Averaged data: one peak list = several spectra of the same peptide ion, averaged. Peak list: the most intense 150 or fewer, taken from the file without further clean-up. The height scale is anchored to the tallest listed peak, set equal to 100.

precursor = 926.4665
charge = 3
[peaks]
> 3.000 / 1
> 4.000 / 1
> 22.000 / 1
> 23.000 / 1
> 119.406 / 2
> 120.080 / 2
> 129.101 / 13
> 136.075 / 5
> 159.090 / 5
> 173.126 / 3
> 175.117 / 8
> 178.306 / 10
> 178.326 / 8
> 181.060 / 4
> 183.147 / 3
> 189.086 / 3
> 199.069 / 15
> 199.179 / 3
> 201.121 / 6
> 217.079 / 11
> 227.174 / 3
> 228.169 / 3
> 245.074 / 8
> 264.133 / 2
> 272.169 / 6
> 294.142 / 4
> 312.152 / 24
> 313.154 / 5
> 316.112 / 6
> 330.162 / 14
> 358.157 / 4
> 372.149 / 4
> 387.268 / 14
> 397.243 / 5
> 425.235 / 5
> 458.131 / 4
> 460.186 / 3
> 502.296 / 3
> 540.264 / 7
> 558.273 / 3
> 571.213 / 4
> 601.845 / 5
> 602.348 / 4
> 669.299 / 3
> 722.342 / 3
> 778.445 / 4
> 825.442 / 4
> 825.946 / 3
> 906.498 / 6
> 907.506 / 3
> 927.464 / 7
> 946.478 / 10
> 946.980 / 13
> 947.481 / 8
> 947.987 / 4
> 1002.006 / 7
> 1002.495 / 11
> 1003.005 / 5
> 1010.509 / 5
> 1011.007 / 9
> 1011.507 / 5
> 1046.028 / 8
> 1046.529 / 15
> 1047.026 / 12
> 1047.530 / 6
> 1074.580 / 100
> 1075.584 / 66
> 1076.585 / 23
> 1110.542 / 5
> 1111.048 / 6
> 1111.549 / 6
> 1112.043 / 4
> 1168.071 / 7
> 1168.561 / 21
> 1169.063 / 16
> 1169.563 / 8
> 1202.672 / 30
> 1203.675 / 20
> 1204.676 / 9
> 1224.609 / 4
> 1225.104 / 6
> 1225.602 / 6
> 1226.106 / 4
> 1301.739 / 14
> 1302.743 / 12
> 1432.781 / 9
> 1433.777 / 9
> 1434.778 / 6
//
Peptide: ESLLDEAQGADCLMVKPAGAYLDIVR 99%
Mods: none | Chemical formula: C120H197N31O40S2 | Source protein: Delta-aminolevulinic acid dehydratase (hemB, P0ACB2) | Position in protein: 232-257 | Residues whose order the peaks leave open: E1-S2, G9-L13, P17-A18, Y21-L22, I24-V25
Peak annotations:
175.117	y(1)
387.268	y(3)
502.296	y(4)
778.445	y(6)
425.235	y(7)++
906.498	y(8)
1074.580	y(10)
1202.672	y(11)
601.845	y(11)++
1301.739	y(12)
1432.781	y(13)
946.478	y(18)++
1010.509	y(19)++
1046.028	y(20)++
1110.542	y(21)++
1168.071	y(22)++
1224.609	y(23)++
217.079	b(2)
330.162	b(3)
558.273	b(5)
1002.006	y(19)-NH3++
199.069	b(2)-H2O
312.152	b(3)-H2O
540.264	b(5)-H2O
669.299	b(6)-H2O
189.086	a(2)
173.126	internal SL-CO
199.179	internal LL-CO
201.121	internal SL
227.174	internal LL
228.169	internal VK
245.074	internal DE
316.112	internal DEA
358.157	internal LDE
372.149	internal QGAD
136.075	Imm-Y
313.154	b(3)-H2O isotope
602.348	y(11)++ isotope
907.506	y(8) isotope
946.980	y(18)++ isotope
947.481	y(18)++ 2nd isotope
947.987	y(18)++ 3rd isotope
1002.495	y(19)-NH3++ isotope
1003.005	y(19)-NH3++ 2nd isotope
1011.007	y(19)++ isotope
1011.507	y(19)++ 2nd isotope
1046.529	y(20)++ isotope
1047.026	y(20)++ 2nd isotope
1047.530	y(20)++ 3rd isotope
1075.584	y(10) isotope
1076.585	y(10) 2nd isotope
1111.048	y(21)++ isotope
1111.549	y(21)++ 2nd isotope
1112.043	y(21)++ 3rd isotope
1203.675	y(11) isotope
1204.676	y(11) 2nd isotope
1225.104	y(23)++ isotope
1225.602	y(23)++ 2nd isotope
1226.106	y(23)++ 3rd isotope
1302.743	y(12) isotope
1433.777	y(13) isotope
1434.778	y(13) 2nd isotope

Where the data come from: This sample is of Escherichia coli origin. Fragmentation was carried out by HCD.